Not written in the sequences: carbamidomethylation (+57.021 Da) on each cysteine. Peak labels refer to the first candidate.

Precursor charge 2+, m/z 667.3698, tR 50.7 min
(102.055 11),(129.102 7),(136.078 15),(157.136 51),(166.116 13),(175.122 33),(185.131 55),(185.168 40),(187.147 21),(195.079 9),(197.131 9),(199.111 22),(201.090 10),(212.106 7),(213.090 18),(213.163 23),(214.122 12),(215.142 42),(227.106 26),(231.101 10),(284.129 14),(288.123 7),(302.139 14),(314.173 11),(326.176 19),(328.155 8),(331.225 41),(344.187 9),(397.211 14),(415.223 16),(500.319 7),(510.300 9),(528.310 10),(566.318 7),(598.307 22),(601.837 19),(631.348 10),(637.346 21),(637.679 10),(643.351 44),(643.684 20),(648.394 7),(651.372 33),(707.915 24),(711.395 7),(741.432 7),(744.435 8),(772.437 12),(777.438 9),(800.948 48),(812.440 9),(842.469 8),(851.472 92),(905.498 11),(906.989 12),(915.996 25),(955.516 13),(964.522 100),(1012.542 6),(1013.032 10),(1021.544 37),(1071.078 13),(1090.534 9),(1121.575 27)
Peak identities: a2 (185.168); y1 (175.122); y9 (1121.575); b2 (213.163); y7 (905.498); E immonium (102.055); y6 (777.438); y5 (648.394)
Best match: VLSEQEFNVLR (confidence 0.90)
Modifications: none; Molecular formula: C59H96N16O19; Calculated mass: 1332.7038 Da; Mass error: +15.9 ppm; Bond coverage: 5 of 10; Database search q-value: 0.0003; Observed mass: 1332.725 Da; Order not shown by the fragments: V1-L2, S3-E4, F7-L10
Probably co-isolated: EIDYTLPYYR [z=2] - y4 (598.307); y5 (711.395); y6 (812.440); y8 (1090.534)

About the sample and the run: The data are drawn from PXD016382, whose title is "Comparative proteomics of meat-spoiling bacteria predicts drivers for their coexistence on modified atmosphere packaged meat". Sample conditions: material: bacterial cells; medium: meat simulation medium; time: exponential growth phase. Proteins were proteolysed with trypsin. Mass spectrometer Q Exactive HF-X, fragmentation HCD.